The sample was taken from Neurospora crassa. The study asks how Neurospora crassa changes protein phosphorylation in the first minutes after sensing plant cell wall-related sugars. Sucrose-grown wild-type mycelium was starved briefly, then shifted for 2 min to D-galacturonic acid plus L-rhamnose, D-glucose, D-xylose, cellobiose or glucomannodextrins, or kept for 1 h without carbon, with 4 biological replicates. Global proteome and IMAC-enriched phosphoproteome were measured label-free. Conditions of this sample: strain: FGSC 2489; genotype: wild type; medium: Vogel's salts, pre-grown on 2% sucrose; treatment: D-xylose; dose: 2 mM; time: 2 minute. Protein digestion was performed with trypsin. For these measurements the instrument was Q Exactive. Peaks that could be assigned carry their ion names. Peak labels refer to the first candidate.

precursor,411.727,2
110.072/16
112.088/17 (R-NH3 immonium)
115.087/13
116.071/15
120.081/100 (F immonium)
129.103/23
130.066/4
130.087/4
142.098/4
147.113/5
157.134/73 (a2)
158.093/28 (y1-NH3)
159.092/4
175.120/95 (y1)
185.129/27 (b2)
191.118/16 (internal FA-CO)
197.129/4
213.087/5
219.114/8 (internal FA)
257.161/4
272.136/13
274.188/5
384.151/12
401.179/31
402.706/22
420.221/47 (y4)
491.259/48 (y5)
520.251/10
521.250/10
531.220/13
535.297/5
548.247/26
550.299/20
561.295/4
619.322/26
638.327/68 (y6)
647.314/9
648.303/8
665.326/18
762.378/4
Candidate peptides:
- ALFASSAR - 0.98
Molecular formula: C36H59N11O11
Monoisotopic mass: 821.4396 Da
Share of listed intensity explained: 61%
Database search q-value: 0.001
Protein: Small ribosomal subunit protein uS4m (NAM9, Q7SA90)
Protein positions: 151-158
Measured neutral mass: 821.439 Da
Residues whose order the peaks leave open: A1-L2, S5-A7